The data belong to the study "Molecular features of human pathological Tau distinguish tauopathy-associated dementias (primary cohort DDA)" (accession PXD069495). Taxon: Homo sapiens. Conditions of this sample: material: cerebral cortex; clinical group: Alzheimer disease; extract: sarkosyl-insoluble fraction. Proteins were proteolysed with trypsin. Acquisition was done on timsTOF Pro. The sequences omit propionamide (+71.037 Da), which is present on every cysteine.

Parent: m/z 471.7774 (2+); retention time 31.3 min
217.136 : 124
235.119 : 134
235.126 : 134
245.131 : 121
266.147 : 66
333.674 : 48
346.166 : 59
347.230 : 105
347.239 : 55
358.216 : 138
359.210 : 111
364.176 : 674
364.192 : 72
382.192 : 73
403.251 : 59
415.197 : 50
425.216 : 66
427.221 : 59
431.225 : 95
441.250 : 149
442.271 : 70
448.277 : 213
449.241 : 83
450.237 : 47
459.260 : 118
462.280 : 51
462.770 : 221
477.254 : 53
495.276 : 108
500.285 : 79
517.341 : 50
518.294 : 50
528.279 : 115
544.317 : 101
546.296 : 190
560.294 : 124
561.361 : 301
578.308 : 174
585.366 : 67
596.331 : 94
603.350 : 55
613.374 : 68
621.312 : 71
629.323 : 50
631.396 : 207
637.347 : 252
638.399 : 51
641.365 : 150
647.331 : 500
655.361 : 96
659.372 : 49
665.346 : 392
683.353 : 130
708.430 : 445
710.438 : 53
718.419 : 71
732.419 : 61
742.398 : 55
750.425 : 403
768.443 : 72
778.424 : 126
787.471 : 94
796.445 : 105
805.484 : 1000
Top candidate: HPFLTSLK [99%]
Chemical formula: C45H71N11O11
Theoretical neutral mass: 941.5335 Da
Precursor error: +7.2 ppm
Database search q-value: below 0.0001
Source protein: RAC-gamma serine/threonine-protein kinase (AKT3, Q9Y243)
Precursor neutral mass: 941.540 Da
Residues the ladder does not order: none
Peak assignments:
217.136 : 124 [PF-CO internal]
235.119 : 134 [b2]
235.126 : 134 [unassigned]
245.131 : 121 [PF internal]
266.147 : 66 [unassigned]
333.674 : 48 [unassigned]
346.166 : 59 [unassigned]
347.230 : 105 [y3]
347.239 : 55 [unassigned]
358.216 : 138 [PFL internal]
359.210 : 111 [unassigned]
364.176 : 674 [b3-H2O]
364.192 : 72 [unassigned]
382.192 : 73 [b3]
403.251 : 59 [y7++]
415.197 : 50 [unassigned]
425.216 : 66 [unassigned]
427.221 : 59 [unassigned]
431.225 : 95 [unassigned]
441.250 : 149 [unassigned]
442.271 : 70 [unassigned]
448.277 : 213 [y4]
449.241 : 83 [FLTS internal]
450.237 : 47 [unassigned]
459.260 : 118 [PFLT internal]
462.280 : 51 [unassigned]
462.770 : 221 [prec-H2O++]
477.254 : 53 [unassigned]
495.276 : 108 [b4]
500.285 : 79 [unassigned]
517.341 : 50 [unassigned]
518.294 : 50 [unassigned]
528.279 : 115 [unassigned]
544.317 : 101 [unassigned]
546.296 : 190 [PFLTS internal]
560.294 : 124 [unassigned]
561.361 : 301 [y5]
578.308 : 174 [b5-H2O]
585.366 : 67 [unassigned]
596.331 : 94 [unassigned]
603.350 : 55 [unassigned]
613.374 : 68 [unassigned]
621.312 : 71 [unassigned]
629.323 : 50 [unassigned]
631.396 : 207 [unassigned]
637.347 : 252 [unassigned]
638.399 : 51 [unassigned]
641.365 : 150 [unassigned]
647.331 : 500 [unassigned]
655.361 : 96 [a6]
659.372 : 49 [unassigned]
665.346 : 392 [b6-H2O]
683.353 : 130 [b6]
708.430 : 445 [y6]
710.438 : 53 [unassigned]
718.419 : 71 [unassigned]
732.419 : 61 [unassigned]
742.398 : 55 [unassigned]
750.425 : 403 [unassigned]
768.443 : 72 [a7]
778.424 : 126 [b7-H2O]
787.471 : 94 [y7-H2O]
796.445 : 105 [b7]
805.484 : 1000 [y7]